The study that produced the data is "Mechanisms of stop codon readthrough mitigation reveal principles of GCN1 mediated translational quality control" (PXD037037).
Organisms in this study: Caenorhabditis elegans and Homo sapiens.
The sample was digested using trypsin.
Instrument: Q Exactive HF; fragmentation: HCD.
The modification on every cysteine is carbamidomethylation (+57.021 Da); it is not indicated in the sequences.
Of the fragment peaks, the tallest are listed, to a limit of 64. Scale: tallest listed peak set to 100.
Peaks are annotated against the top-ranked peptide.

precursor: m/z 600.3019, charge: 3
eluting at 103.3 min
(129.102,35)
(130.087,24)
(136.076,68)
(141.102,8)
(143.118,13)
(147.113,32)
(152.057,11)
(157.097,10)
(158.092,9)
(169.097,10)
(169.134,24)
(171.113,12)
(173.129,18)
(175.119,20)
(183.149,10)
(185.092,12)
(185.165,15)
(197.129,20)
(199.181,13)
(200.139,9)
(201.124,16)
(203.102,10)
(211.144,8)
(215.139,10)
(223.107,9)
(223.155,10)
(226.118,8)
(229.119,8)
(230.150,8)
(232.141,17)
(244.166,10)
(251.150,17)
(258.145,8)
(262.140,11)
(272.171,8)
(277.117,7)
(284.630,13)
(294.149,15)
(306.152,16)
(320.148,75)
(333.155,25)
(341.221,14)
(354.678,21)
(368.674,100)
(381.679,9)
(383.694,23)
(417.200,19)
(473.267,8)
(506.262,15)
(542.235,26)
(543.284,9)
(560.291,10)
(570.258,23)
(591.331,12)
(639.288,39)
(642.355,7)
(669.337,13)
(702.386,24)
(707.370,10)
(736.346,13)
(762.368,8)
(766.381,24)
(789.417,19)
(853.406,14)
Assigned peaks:
| m/z | ion |
|---|---|
| 147.113 | y1 |
| 294.149 | y2 |
| 570.258 | y4 |
| 766.381 | y6 |
| 383.694 | y6(2+) |
| 853.406 | y7 |
| 277.117 | b2 |
| 542.235 | b5 |
| 639.288 | b6 |
| 320.148 | b6(2+) |
| 736.346 | b7 |
| 368.674 | b7(2+) |
| 417.200 | b8(2+) |
| 129.102 | y1-H2O |
| 130.087 | y1-NH3 |
| 230.150 | y2-CH4SO |
| 506.262 | y4-CH4SO |
| 702.386 | y6-CH4SO |
| 789.417 | y7-CH4SO |
| 226.118 | GAP internal |
Candidates, best first:
* FEHGAPPPLSPVFEM[Oxidation]K [99%]
Mods: oxidation on M15
Monoisotopic mass: 1797.8760 Da
Explained intensity: 48%
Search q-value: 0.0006
Measured neutral mass: 1797.884 Da